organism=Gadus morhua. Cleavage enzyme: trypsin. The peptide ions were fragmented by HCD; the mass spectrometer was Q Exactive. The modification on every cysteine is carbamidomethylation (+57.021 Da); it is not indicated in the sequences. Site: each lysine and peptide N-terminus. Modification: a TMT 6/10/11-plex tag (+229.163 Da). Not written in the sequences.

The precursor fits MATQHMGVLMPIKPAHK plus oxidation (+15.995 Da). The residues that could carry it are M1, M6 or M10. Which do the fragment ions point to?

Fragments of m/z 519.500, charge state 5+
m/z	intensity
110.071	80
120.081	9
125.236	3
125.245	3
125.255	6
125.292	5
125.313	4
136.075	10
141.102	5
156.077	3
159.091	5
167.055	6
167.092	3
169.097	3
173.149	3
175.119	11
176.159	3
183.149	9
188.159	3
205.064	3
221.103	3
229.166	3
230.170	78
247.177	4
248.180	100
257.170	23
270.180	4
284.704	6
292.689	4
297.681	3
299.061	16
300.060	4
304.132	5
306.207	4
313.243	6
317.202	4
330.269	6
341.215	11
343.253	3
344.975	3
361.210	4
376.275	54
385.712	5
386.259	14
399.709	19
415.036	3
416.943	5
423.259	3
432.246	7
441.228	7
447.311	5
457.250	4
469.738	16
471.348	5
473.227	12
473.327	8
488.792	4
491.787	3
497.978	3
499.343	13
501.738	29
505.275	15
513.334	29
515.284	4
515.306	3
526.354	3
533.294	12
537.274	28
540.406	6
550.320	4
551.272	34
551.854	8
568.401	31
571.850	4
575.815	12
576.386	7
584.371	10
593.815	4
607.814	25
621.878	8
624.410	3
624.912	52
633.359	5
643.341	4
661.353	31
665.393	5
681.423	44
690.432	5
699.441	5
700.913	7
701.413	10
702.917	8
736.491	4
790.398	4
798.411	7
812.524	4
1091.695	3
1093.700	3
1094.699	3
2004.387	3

There is a fit between b7²⁺ at 501.738, b8²⁺ at 551.272 and b9²⁺ at 607.814 and M6, and none between b7²⁺ at 501.738, b8²⁺ at 551.272 and b9²⁺ at 607.814 and M10. A modification at M6 accounts for b5²⁺ at 399.709, b3 at 533.294 and b4 at 661.353, whereas one at M1 does not. M6 carries the modification: MATQHM[+15.9949]GVLMPIKPAHK.

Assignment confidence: 99%
Assignments:
Imm-H	110.071
internal PA-CO	141.102
internal PA	169.097
internal M[+15.9949]G	205.064
intact tag	230.170
y2²⁺	257.170
internal GVL	270.180
y3²⁺	292.689
internal M[+15.9949]GV	304.132
y4²⁺	341.215
b1	361.210
y1	376.275
b5²⁺	399.709
y7³⁺	416.943
b2	432.246
internal IK	471.348
b6²⁺	473.227
b7²⁺	501.738
y2	513.334
b3-H2O	515.284
internal KPA	526.354
b3	533.294
b8²⁺	551.272
internal PIK	568.401
y6²⁺	576.386
y3	584.371
b9²⁺	607.814
y7²⁺	624.912
a4	633.359
b4-H2O	643.341
b4	661.353
y4	681.423
y8²⁺	690.432
internal MPIK	699.441
internal PIKPA	736.491
b5	798.411